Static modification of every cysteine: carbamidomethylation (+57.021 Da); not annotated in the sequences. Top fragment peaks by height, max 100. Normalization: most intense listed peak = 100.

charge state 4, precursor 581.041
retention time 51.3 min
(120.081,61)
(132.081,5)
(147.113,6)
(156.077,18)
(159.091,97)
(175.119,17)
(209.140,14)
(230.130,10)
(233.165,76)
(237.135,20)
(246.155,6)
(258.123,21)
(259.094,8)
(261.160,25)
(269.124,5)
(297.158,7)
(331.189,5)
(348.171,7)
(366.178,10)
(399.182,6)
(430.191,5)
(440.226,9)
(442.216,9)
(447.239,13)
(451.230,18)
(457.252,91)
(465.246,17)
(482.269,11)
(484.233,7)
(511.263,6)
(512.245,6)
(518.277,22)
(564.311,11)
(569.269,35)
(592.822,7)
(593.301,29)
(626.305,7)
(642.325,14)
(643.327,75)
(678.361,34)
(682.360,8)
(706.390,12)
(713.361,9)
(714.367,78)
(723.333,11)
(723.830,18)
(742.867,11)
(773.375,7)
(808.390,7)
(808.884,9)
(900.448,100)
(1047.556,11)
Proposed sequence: HVEVQIMADNHGNVVNLFER
Reliability: confident, 99%
PTMs: none | Molecular formula: C100H157N31O31S | Calculated monoisotopic mass: 2320.1382 Da | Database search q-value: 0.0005
Identified fragments: 120.081 = imm. F, 569.269 = b10^2+, 678.361 = y5, 593.301 = b5, 237.135 = b2, 451.230 = y3, 723.830 = b13^2+ isotope, 465.246 = b4, 175.119 = y1, 209.140 = a2, 447.239 = b4-H2O, 706.390 = b6, 564.311 = y4, 1047.556 = y9, 742.867 = y13^2+, 723.333 = b13^2+, 366.178 = b3, 297.158 = b5^2+, 808.390 = y14^2+, 592.822 = y10^2+, 348.171 = b3-H2O, 512.245 = b9^2+
Likely also present: FLWAWPNAR, charge 2, m/z 580.80; its peaks: 246.155 = y2, 261.160 = b2, 457.252 = y4, 518.277 = b4, 643.327 = y5, 714.367 = y6, 900.448 = y7

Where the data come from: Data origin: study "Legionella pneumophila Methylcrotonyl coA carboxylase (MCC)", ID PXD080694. Species listed for the study: Legionella pneumophila subsp. pneumophila and Legionella pneumophila subsp. pneumophila str. Philadelphia 1. The sample: strain: Philadelphia 1 (ATCC 33152); extract: StrepXT affinity purification, SDS-PAGE gel band. Enzyme: trypsin. Tandem mass spectra were obtained on Orbitrap Exploris 240.